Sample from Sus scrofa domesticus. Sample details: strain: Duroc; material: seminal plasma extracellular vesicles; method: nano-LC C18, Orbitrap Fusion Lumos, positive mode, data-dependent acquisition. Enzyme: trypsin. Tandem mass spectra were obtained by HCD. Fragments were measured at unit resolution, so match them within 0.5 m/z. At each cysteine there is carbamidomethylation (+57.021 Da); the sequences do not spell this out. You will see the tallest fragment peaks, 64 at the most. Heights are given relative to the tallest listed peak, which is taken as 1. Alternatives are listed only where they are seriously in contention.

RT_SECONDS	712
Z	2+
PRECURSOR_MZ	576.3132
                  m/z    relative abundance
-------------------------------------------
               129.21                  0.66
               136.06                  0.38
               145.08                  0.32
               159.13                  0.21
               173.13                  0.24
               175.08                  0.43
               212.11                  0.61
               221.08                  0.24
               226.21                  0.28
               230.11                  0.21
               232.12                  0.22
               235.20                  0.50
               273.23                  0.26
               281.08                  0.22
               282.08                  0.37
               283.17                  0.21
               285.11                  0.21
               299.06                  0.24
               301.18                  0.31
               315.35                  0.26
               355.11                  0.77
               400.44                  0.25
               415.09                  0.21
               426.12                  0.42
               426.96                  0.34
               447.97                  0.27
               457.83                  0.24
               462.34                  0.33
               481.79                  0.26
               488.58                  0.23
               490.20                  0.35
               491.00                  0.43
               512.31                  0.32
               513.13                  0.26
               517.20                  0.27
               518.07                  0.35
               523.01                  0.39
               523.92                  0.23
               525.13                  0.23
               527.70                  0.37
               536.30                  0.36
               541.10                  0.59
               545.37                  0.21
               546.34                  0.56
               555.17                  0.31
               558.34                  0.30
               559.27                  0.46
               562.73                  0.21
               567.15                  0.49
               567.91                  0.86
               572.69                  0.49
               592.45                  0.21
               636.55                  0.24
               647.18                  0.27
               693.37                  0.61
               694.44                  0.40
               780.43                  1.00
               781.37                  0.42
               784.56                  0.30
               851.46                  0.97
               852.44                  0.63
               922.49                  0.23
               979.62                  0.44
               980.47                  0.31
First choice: ATGAASGGYIKR (very strong)
Molecular formula: C49H82N16O16
Theoretical neutral mass: 1150.6095 Da
Precursor mass error: +2.1 ppm
Intensity explained: 35%
Source protein: Synaptosomal-associated protein (SNAP23, A0A287AHK8)
Organism: Sus scrofa
Precursor neutral mass: 1150.612 Da
Residues the ladder does not order: A1-T2, G7-K11
Fragment annotation: 780.43 is y7; 851.46 is y8; 852.44 is y8 iso1; 212.11 is b3-H2O; 693.37 is y6; 567.15 is precursor-H2O++; 979.62 is y10; 175.08 is y1; 781.37 is y7 iso1; 136.06 is immonium Y; 490.20 is y10++; 145.08 is a2; 980.47 is y10 iso1; 301.18 is b4; 273.23 is a4; 173.13 is b2; 922.49 is y9; 230.11 is b3; 285.11 is y2-H2O